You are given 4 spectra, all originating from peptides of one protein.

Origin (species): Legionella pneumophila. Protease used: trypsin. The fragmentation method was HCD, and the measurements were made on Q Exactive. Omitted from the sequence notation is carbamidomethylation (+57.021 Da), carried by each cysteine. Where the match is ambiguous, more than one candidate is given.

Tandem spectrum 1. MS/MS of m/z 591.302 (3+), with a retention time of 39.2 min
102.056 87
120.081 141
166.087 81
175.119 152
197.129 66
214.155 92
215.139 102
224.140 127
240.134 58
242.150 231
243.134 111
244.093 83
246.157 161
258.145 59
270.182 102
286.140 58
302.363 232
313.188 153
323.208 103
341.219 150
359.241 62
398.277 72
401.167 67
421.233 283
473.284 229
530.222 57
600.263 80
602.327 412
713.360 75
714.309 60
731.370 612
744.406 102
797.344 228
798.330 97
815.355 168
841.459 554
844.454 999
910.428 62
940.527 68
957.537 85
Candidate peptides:
1. N[Deamidated]GIDQANTILEENIAR, 98%
Peak labels:
m/z 844.454: y7
m/z 731.370: y6
m/z 602.327: y5
m/z 473.284: y4
m/z 797.344: b8-H2O
m/z 815.355: b8
m/z 246.157: y2
m/z 175.119: y1
m/z 243.134: internal-LE
m/z 215.139: internal-TI
m/z 798.330: b8-NH3
m/z 102.056: imm E
m/z 957.537: y8
m/z 244.093: internal-DQ
m/z 600.263: b6
m/z 713.360: y6-H2O
m/z 401.167: b4
m/z 197.129: internal-TI-H2O
m/z 359.241: y3
m/z 910.428: b9-H2O
m/z 714.309: b7
m/z 258.145: a3
m/z 286.140: b3

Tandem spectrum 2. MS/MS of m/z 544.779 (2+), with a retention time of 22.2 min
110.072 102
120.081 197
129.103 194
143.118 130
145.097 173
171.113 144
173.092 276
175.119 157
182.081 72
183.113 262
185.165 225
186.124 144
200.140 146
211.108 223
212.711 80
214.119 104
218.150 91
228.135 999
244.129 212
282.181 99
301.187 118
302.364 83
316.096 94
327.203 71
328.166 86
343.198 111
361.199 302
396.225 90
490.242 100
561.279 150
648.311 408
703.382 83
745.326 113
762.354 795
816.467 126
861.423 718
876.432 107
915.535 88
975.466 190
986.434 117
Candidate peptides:
1. LNVNSAEWR, 99%
Peak labels:
m/z 228.135: b2
m/z 762.354: y6
m/z 861.423: y7
m/z 648.311: y5
m/z 361.199: y2
m/z 211.108: b2-NH3
m/z 975.466: y8
m/z 175.119: y1
m/z 561.279: y4
m/z 200.140: a2
m/z 186.124: internal-NV-CO
m/z 745.326: y6-NH3
m/z 214.119: internal-NV
m/z 490.242: y3
m/z 327.203: b3

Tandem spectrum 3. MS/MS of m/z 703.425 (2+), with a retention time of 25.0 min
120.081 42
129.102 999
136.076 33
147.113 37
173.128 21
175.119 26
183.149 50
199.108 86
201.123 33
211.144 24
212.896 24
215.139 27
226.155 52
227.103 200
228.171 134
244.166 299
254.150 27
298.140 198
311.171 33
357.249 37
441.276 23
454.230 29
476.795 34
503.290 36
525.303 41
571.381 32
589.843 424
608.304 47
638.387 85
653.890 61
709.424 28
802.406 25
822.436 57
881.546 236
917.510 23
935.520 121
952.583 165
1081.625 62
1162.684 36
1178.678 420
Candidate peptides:
1. VKPEAPNVTLLPK, 99%
Peak labels:
m/z 129.102: y1-H2O
m/z 589.843: y11++
m/z 1178.678: y11
m/z 244.166: y2
m/z 881.546: y8
m/z 227.103: internal-PE
m/z 298.140: internal-PEA
m/z 952.583: y9
m/z 228.171: b2
m/z 199.108: internal-PE-CO
m/z 638.387: internal-PNVTLL
m/z 1081.625: y10
m/z 653.890: y12++
m/z 226.155: y2-H2O
m/z 608.304: internal-PEAPNV
m/z 525.303: b5
m/z 357.249: y3
m/z 147.113: y1
m/z 1162.684: b11
m/z 476.795: y9++
m/z 311.171: internal-PNV
m/z 201.123: internal-VT
m/z 571.381: y5
m/z 215.139: internal-TL
m/z 211.144: b2-NH3
m/z 441.276: y8++
m/z 173.128: internal-VT-CO

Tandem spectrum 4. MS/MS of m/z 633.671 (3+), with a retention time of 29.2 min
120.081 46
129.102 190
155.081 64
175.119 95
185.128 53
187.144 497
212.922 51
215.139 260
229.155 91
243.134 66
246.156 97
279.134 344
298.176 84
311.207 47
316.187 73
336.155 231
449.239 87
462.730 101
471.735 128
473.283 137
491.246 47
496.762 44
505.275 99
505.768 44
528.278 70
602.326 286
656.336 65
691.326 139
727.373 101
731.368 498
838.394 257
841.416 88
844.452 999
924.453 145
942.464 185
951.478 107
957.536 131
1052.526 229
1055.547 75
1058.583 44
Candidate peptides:
1. KNGIDQANTILEENIAR, 99%
Peak labels:
m/z 844.452: y7
m/z 731.368: y6
m/z 187.144: internal-TI-CO
m/z 602.326: y5
m/z 215.139: internal-TI
m/z 942.464: b9
m/z 924.453: b9-H2O
m/z 473.283: y4
m/z 957.536: y8
m/z 471.735: b9++
m/z 462.730: b9-H2O++
m/z 727.373: b7
m/z 246.156: y2
m/z 175.119: y1
m/z 841.416: b8
m/z 1055.547: b10
m/z 528.278: b5
m/z 243.134: internal-LE
m/z 656.336: b6
m/z 185.128: internal-IA
m/z 1058.583: y9

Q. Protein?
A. DotC (dotC, A0A128XJK1).

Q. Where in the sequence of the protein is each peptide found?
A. VKPEAPNVTLLPK (156-168), KNGIDQANTILEENIAR (185-201), NGIDQANTILEENIAR (186-201), LNVNSAEWR (255-263).

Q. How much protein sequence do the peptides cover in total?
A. That is 39 of 303 residues, so 13%.